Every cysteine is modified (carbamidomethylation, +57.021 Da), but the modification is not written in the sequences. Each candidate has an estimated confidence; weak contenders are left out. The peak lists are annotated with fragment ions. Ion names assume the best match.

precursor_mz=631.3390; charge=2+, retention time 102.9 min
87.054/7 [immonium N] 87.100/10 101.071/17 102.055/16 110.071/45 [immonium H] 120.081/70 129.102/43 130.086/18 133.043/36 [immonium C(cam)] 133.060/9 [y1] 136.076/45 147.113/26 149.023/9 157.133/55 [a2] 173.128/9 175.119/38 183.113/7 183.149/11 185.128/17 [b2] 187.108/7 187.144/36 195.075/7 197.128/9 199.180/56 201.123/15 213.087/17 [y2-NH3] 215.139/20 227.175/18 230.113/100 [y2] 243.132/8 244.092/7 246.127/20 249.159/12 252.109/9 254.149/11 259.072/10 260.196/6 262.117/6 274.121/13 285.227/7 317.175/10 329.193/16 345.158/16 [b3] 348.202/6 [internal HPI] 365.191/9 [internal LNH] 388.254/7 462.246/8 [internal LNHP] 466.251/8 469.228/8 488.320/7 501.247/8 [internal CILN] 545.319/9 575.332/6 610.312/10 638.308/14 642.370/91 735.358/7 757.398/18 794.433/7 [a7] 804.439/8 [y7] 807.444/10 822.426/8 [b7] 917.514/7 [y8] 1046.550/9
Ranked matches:
1. AICILNHPIPN | 99%
Molecular formula: C56H92N16O15S
Monoisotopic mass: 1260.6649 Da
Precursor mass error: -1.1 ppm
Intensity explained: 31%
Backbone bonds with an ion: 6 of 10
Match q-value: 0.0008
From protein: Rab GDP dissociation inhibitor (G4VC25)
Specificity: one end was not made by the enzyme

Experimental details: Species of origin: Schistosoma mansoni. Proteins were cut into peptides with trypsin.